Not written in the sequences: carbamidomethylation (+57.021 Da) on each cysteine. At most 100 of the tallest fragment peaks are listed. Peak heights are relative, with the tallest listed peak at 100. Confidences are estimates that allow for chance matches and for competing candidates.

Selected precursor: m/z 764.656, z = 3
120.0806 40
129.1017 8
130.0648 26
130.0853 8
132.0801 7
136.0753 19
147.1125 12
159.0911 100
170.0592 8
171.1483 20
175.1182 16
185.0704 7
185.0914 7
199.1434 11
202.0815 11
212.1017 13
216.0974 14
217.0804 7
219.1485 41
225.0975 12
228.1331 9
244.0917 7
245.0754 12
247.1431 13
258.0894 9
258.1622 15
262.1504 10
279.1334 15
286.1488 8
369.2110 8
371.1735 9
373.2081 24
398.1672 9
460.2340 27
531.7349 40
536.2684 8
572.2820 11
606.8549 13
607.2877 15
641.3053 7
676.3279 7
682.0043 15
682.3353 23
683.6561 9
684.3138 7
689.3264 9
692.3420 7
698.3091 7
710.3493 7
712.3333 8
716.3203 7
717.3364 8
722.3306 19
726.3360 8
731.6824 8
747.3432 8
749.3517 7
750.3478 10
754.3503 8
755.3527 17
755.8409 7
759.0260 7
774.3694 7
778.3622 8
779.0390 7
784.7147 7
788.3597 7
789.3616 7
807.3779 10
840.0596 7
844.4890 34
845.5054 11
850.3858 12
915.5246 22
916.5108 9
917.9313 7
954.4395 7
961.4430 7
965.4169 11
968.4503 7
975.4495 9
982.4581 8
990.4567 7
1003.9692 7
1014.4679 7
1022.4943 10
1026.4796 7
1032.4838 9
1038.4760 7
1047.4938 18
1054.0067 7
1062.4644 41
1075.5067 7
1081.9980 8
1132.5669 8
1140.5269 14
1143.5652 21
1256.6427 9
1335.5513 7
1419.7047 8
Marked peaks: 175.1182 -> y(1) +R; 460.2340 -> y(4) +PGM; 722.3306 -> y(6) +DF; 850.3858 -> y(7) +Q; 965.4169 -> y(8) +D; 1062.4644 -> y(9) +P; 531.7349 -> y(9)^2; 1335.5513 -> y(12) +GSE; 774.3694 -> y(14)^2 +IV; 245.0754 -> b(2) +DE; 217.0804 -> a(2); 120.0806 -> imm(F)
Hits:
  DEDQPCIVGSEPDQDFPGMR: 90%
Modified residues: only the fixed ones
Formula: C94H142N26O37S2
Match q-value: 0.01
Observed mass: 2290.946 Da

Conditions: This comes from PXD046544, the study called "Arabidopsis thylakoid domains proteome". The sample was taken from Arabidopsis thaliana. The sample: strain: Col-0; genotype: wild type; material: thylakoid stroma lamellae fraction. Digestion: trypsin. The fragmentation method was HCD, and the measurements were made on Q Exactive.